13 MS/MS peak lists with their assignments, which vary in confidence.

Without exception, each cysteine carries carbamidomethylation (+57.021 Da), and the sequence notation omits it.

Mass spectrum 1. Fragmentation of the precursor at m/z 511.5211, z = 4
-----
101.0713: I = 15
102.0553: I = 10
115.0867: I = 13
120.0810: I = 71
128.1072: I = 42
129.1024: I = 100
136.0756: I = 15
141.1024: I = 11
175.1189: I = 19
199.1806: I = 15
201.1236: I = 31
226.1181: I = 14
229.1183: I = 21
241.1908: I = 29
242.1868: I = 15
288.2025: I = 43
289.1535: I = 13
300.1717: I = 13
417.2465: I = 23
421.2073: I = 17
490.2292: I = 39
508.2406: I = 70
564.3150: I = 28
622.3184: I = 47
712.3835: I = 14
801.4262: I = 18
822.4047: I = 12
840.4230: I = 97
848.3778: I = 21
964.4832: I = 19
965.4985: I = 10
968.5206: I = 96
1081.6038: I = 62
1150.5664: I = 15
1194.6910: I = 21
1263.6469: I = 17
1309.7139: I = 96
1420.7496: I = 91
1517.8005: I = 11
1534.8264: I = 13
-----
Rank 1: KYESPQDILKEFFELR picked at isotope +1
Estimated confidence: high
Could also be: none
From protein: DNA topoisomerase 2-alpha (TOP2A, O42130) | Residues: 1012-1027 | Residues the ladder does not order: K1-E3, P5-Q6, E11-F12
Peak labels: y6 = 840.4230, y7 = 968.5206, y10 = 1309.7139, y11-NH3 = 1420.7496, immonium F = 120.0810, b4 = 508.2406, y8 = 1081.6038, y2 = 288.2025, b4-H2O = 490.2292, int DI-CO = 201.1236, y4 = 564.3150, y3 = 417.2465, b7 = 848.3778, int DI = 229.1183, y9 = 1194.6910, y1 = 175.1189, b3 = 421.2073, immonium Q = 101.0713, int LK = 242.1868, immonium Y = 136.0756, int PQ = 226.1181, y12 = 1534.8264, y12-NH3 = 1517.8005, immonium E = 102.0553

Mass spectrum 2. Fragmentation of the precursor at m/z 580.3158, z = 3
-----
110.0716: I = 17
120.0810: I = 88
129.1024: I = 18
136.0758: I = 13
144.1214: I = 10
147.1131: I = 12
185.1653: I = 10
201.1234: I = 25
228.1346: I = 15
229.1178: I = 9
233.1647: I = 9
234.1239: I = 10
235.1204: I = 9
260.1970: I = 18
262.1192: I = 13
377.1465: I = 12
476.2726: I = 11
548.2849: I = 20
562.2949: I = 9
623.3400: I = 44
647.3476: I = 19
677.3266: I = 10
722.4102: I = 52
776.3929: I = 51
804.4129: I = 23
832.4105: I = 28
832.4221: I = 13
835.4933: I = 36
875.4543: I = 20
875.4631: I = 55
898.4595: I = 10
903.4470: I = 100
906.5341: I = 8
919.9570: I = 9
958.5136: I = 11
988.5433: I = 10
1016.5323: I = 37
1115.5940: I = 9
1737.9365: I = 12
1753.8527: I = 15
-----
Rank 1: KGTHFNFAIVFTDLK picked at isotope +1
Estimated confidence: high
Could also be: none
Residues the ladder does not order: K1-F7, T12-D13
Peak labels: b8 = 903.4470, immonium F = 120.0810, y6 = 722.4102, y5 = 623.3400, b9 = 1016.5323, y7 = 835.4933, b7 = 832.4105, int DL-CO = 201.1234, a7 = 804.4129, a8 = 875.4543, y2 = 260.1970, y1-H2O = 129.1024, immonium H = 110.0716, int FN = 262.1192, precursor = 1737.9365, y1 = 147.1131, y4 = 476.2726, a9 = 988.5433, int FN-CO = 234.1239, int DL = 229.1178, b10 = 1115.5940, y8 = 906.5341

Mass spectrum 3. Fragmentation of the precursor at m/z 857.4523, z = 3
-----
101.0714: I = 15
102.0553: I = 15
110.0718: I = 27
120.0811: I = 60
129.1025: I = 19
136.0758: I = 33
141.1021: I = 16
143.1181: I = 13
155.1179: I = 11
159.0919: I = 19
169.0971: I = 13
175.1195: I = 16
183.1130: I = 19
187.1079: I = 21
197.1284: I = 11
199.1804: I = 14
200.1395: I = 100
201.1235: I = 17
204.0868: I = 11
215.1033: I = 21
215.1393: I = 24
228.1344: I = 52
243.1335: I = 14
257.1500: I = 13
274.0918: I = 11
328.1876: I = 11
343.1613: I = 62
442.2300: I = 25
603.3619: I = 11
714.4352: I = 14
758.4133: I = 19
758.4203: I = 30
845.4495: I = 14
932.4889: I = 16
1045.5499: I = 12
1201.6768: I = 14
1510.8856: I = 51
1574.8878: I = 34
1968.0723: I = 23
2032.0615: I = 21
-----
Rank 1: AKYQYGGLN[Deamidated]SGRPVTPPRTANPPK
Estimated confidence: very low
Could also be: AKYQYGGLNSGRPVTPPRTAN[Deamidated]PPK (very low)
Peak labels (best match): b2 = 200.1395, int GGLN[Deamidated] = 343.1613, y4++ = 228.1344, y15 = 1574.8878, immonium Y = 136.0758, y1-H2O = 129.1025, b2-NH3 = 183.1130, immonium Q = 101.0714, y16++ = 845.4495

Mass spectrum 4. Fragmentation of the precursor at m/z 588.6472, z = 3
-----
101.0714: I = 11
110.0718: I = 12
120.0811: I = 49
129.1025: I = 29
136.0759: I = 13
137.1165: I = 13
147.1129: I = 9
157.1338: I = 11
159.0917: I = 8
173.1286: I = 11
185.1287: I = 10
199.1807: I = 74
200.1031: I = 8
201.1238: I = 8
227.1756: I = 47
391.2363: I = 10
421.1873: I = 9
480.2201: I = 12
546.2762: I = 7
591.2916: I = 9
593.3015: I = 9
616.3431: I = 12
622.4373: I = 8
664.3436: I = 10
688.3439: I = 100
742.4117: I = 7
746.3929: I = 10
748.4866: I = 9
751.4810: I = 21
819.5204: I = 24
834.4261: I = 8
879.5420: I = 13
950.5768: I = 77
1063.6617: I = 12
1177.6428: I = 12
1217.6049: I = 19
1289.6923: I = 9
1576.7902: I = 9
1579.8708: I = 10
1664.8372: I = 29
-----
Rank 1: LLSMVMVTTVPAVCNK picked at isotope +1
Estimated confidence: fairly high
Could also be: none
From protein: URB1 ribosome biosis homolog (URB1, A0A8V0Y8Q5) | Residues: 420-435 | Residues the ladder does not order: S3-V10, A12-V13, C14-N15
Peak labels: y6 = 688.3439, a2 = 199.1807, b2 = 227.1756, y1-H2O = 129.1025, y1 = 147.1129, y3 = 421.1873, y5 = 591.2916

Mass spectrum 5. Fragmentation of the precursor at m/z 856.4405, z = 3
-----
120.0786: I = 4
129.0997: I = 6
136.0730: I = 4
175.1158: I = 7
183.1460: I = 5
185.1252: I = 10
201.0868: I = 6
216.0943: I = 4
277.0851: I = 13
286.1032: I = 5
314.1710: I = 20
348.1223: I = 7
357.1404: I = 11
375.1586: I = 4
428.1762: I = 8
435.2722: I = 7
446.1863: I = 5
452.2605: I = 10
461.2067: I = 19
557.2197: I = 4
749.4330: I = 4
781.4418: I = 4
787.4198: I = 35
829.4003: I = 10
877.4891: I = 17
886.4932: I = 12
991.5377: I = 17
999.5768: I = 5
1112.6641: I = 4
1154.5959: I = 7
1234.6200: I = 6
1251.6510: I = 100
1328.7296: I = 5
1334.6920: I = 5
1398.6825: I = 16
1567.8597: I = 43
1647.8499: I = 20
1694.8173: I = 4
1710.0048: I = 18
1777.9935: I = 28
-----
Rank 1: ESSAAESQPLPAASELIVPHTPEAK[Label:13C(6)15N(2)]
Estimated confidence: fairly high
Could also be: none
Mass error: -0.4 ppm | From protein: Inner centromere protein (INCENP, P53352) | Residues: 197-221 | Residues the ladder does not order: E1-A5, E6-Q8, P9-L10, P11-A13, S14-E15, P19-T21, P22-K25
Peak labels: y15 = 1567.8597, y7 = 787.4198, y17 = 1777.9935, y8 = 886.4932, b4-H2O = 357.1404, y4 = 452.2605, b5-H2O = 428.1762, b3-H2O = 286.1032, y12 = 1328.7296, y9 = 999.5768, b5 = 446.1863, y10 = 1112.6641, b6-H2O = 557.2197

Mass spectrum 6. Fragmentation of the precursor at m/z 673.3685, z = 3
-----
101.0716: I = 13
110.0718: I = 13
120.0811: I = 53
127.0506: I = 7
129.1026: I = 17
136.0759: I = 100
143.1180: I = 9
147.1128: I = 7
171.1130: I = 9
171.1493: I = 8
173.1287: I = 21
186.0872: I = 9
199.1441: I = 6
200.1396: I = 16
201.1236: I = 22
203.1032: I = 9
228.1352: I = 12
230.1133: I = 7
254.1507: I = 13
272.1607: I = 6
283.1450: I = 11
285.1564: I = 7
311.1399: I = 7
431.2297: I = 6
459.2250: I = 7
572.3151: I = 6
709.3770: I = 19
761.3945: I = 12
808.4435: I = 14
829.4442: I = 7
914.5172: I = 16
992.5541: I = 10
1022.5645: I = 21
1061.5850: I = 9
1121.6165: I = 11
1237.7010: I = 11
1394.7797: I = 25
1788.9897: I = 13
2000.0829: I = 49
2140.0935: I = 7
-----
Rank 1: QTFVFSATLTLVHQTPAR picked at isotope +1
Estimated confidence: fairly high
Could also be: none
From protein: ATP-dependent RNA helicase (DDX24, A0A8V0Z289) | Residues: 467-484 | Residues the ladder does not order: Q1-T2, F3-F5, S6-L9, T10-L11, Q14-R18
Peak labels: immonium F = 120.0811, y13 = 1394.7797, y9 = 1022.5645, y6 = 709.3770, y7 = 808.4435, immonium H = 110.0718, a1 = 101.0716, b2 = 230.1133, b4-NH3 = 459.2250, b15-NH3++ = 829.4442, y5 = 572.3151

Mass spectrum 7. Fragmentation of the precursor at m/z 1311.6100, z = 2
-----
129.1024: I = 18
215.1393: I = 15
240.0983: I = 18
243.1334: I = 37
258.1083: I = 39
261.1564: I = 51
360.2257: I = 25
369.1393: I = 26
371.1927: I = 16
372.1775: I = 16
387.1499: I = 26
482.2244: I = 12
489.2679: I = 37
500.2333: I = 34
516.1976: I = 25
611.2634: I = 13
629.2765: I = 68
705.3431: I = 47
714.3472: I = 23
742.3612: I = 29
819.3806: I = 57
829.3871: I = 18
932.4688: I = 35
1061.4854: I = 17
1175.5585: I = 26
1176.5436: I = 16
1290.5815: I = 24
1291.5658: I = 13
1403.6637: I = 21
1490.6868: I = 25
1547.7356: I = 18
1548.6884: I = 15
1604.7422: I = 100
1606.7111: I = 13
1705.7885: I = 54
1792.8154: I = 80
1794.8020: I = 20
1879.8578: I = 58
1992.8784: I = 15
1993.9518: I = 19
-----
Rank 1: IEEQELSSTGGSLDNELNSEEVNK picked at isotope +1
Estimated confidence: high
Could also be: none
Residues the ladder does not order: I1-E2, N15-E16, S19-E20, N23-K24
Peak labels: y15 = 1604.7422, y17 = 1792.8154, b5 = 629.2765, y18 = 1879.8578, y7 = 819.3806, y16 = 1705.7885, y2 = 261.1564, y6 = 705.3431, int EQ = 258.1083, y4 = 489.2679, b2 = 243.1334, y8 = 932.4688, b4 = 500.2333, b6 = 742.3612, int EEQ-H2O = 369.1393, int EEQ = 387.1499, y10 = 1175.5585, y3 = 360.2257, y13 = 1490.6868, int EEQE = 516.1976, y11 = 1290.5815, y12 = 1403.6637, y14 = 1547.7356, int EQ-H2O = 240.0983, y1-H2O = 129.1024, b7 = 829.3871, y20++ = 1061.4854, int QEL = 371.1927, b3 = 372.1775, a2 = 215.1393, b5-H2O = 611.2634, b4-H2O = 482.2244

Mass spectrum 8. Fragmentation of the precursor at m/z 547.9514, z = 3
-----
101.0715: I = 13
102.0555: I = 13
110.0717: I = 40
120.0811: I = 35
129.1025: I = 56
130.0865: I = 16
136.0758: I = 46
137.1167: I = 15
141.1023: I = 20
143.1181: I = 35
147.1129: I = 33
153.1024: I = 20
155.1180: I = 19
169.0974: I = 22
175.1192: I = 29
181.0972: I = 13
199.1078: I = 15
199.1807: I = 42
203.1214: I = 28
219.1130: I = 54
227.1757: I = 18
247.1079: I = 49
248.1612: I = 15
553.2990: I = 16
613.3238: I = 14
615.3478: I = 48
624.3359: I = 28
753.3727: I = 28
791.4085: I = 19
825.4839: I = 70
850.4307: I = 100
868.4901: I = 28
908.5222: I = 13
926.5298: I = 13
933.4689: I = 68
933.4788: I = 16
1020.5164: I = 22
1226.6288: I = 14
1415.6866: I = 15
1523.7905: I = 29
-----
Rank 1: ILMTYSVQDHVEAK[Label:13C(6)15N(2)]
Estimated confidence: very low
Could also be: none
Peak labels: immonium Y = 136.0758, a2 = 199.1807, immonium H = 110.0717, y9 = 1020.5164, b2 = 227.1757, y8 = 933.4788, y12 = 1415.6866, y1-H2O = 137.1167, immonium E = 102.0555, immonium Q = 101.0715

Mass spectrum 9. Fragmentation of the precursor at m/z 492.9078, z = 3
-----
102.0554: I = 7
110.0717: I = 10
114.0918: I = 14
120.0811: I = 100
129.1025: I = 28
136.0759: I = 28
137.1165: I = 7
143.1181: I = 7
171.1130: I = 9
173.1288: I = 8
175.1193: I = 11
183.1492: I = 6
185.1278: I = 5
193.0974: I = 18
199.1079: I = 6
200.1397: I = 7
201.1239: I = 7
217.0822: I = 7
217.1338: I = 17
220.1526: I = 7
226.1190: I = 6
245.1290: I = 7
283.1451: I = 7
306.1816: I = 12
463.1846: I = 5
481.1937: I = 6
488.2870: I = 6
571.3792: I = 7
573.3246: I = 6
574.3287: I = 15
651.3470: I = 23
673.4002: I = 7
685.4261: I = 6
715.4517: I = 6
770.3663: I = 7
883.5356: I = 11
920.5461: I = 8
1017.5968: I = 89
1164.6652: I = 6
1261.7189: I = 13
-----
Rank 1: NISHDVFGTTYGR[Label:13C(6)15N(4)]
Estimated confidence: very low
Could also be: ISGMECSPQRRR (very low)
Peak labels (best match): immonium F = 120.0811, immonium Y = 136.0759, immonium H = 110.0717, a2 = 200.1397, y1 = 185.1278

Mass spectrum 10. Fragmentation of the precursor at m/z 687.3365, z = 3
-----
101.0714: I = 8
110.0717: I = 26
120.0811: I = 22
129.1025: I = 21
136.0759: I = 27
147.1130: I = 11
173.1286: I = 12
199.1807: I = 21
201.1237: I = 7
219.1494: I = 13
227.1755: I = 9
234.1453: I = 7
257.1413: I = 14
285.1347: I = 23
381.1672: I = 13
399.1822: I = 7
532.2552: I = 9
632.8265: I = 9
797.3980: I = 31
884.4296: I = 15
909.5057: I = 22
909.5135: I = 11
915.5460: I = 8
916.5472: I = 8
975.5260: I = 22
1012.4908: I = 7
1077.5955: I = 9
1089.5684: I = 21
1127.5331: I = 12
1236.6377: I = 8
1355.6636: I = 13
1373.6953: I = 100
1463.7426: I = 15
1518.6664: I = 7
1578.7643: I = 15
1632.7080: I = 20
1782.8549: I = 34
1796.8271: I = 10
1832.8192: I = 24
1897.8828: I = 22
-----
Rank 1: LITVNGEAEALHAQCMSSK picked at isotope +1
Estimated confidence: medium
Could also be: none
Peak labels: immonium H = 110.0717, y17 = 1832.8192, y1-H2O = 129.1025, a2 = 199.1807, y15 = 1632.7080, y1 = 147.1130, b2 = 227.1755, immonium Q = 101.0714, y2 = 234.1453, y14 = 1518.6664

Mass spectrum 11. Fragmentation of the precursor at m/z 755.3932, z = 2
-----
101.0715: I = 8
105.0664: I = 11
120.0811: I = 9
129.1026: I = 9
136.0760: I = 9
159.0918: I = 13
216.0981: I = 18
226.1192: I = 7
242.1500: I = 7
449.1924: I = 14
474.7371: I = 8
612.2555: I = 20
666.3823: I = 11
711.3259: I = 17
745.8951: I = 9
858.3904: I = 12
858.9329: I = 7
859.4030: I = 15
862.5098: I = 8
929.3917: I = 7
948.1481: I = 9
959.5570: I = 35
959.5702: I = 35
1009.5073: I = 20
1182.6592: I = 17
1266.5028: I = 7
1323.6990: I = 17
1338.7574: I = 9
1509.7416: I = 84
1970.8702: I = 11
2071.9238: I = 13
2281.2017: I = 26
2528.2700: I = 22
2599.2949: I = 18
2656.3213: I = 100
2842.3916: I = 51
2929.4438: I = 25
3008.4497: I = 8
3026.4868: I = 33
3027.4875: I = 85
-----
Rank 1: GMTFNPPVPSVTPR[Label:13C(6)15N(4)]
Estimated confidence: low
Could also be: none
Peak labels: y9 = 959.5570, y6 = 666.3823, immonium F = 120.0811, y8 = 862.5098

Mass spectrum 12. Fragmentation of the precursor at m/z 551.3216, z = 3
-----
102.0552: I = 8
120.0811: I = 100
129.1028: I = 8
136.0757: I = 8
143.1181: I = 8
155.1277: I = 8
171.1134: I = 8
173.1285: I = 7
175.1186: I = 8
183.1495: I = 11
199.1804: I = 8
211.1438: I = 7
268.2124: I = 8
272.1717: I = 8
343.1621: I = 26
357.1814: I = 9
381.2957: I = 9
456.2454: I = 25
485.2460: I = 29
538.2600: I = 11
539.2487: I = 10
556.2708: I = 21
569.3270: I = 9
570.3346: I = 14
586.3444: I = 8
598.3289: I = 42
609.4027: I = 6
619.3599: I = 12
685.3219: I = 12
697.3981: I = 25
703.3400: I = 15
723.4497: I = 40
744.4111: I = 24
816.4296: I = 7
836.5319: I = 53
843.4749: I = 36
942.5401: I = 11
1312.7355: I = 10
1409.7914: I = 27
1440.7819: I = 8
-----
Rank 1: QALQDFIINDILIK[Label:13C(6)15N(2)]
Estimated confidence: high
Could also be: none
Mass error: -0.4 ppm | From protein: Marker of proliferation Ki-67 (MKI67, A0A8V0XI12) | Residues: 1627-1640 | Residues the ladder does not order: Q1-D5, D10-I11
Peak labels: immonium F = 120.0811, y7 = 836.5319, y6 = 723.4497, int IND = 343.1621, int IIND = 456.2454, b5 = 556.2708, b6 = 703.3400, b6-H2O = 685.3219, b5-H2O = 538.2600, b5-NH3 = 539.2487, y3 = 381.2957, y1 = 155.1277, y2 = 268.2124, b7 = 816.4296, y5 = 609.4027

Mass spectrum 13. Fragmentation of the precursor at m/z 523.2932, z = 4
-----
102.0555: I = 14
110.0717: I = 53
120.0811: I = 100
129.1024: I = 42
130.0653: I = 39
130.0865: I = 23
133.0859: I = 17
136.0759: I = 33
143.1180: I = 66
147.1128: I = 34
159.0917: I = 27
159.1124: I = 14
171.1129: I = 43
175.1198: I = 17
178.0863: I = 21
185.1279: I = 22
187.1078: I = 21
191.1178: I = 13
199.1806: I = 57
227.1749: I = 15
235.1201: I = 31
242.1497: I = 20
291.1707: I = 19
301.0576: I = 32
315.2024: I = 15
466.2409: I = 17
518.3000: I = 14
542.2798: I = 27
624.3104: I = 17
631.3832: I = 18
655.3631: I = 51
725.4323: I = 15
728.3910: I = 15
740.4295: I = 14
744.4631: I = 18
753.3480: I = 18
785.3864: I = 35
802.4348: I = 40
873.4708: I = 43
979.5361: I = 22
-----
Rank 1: LLPHLHWNVPDHLAWLK picked at isotope +1
Estimated confidence: low
Could also be: none
Peak labels: a2 = 199.1806, immonium H = 110.0717, y1-H2O = 129.1024, int PHLHWN = 785.3864, y1 = 147.1128, immonium W = 159.0917, y1-NH3 = 130.0865, y8 = 979.5361, b2 = 227.1749

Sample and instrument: The sample analysed here came from Gallus gallus. Protein cleavage by trypsin. Data acquired on LTQ Orbitrap Velos.